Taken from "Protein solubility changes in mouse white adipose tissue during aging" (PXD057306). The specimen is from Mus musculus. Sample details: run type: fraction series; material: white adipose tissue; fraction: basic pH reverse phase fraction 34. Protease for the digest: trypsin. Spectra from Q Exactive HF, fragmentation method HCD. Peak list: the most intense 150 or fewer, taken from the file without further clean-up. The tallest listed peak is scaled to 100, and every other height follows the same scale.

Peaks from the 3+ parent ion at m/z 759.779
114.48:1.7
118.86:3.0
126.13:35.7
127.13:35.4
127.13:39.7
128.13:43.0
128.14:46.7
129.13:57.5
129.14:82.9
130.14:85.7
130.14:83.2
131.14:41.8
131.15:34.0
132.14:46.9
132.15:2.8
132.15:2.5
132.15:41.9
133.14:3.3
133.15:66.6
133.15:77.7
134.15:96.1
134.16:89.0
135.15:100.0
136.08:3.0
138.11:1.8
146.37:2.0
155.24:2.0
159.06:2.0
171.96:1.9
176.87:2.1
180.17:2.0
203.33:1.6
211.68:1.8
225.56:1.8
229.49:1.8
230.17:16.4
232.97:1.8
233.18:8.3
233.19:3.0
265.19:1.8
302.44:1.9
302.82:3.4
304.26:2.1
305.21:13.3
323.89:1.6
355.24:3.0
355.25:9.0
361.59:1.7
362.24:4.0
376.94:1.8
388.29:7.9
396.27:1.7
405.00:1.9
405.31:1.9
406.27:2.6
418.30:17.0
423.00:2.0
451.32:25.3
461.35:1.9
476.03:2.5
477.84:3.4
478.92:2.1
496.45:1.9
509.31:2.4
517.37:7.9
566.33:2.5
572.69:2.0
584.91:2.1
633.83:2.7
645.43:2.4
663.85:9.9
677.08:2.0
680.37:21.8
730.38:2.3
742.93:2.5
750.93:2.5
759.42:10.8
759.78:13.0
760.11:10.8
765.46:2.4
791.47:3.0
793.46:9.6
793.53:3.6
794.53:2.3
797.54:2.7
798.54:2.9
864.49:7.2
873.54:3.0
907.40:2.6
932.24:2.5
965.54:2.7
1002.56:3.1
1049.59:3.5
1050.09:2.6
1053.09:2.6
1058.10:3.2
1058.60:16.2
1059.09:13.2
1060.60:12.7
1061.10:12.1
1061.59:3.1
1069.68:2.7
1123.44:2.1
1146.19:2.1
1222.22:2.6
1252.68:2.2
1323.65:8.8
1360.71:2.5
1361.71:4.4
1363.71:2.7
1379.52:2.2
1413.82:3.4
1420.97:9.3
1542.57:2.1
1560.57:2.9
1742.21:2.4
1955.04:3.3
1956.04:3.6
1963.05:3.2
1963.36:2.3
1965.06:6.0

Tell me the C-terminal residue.
Lysine, symbol K.

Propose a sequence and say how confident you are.
(tmtpro)-GFGNIATNEDAK(tmtpro)K(tmtpro)
ID confidence: almost certain
Runners-up: none found

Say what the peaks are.
135.15 is reporter ion, 134.15 is reporter ion, 134.16 is reporter ion, 130.14 is reporter ion, 130.14 is reporter ion, 129.14 is reporter ion, 133.15 is reporter ion, 133.15 is reporter ion, 129.13 is reporter ion, 132.14 is reporter ion, 128.14 is reporter ion, 128.13 is reporter ion, 132.15 is reporter ion, 131.14 is reporter ion, 127.13 is reporter ion, 126.13 is reporter ion, 127.13 is reporter ion, 131.15 is reporter ion, 451.32 is y(1), 680.37 is b(4), 305.21 is whole tag, 759.78 is precursor^3, 760.11 is precursor^3+i, 793.46 is b(5), 1323.65 is b(10), 864.49 is b(6), 362.24 is b(1), 1413.82 is y(7), 477.84 is y(3)^2, 133.14 is reporter ion, 132.15 is reporter ion, 965.54 is b(7), 1069.68 is y(4), 742.93 is y(8)^2, 132.15 is reporter ion, 566.33 is b(3), 765.46 is a(5), 509.31 is b(2)

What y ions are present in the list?
y1, y3, y4, y7 and y8.

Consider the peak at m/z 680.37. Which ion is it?
m/z 680.37 = b(4); the first 4 residues (GFGN), charge 1+.

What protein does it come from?
Fibrinogen beta chain (Fgb, Q8K0E8), residues 292 to 304.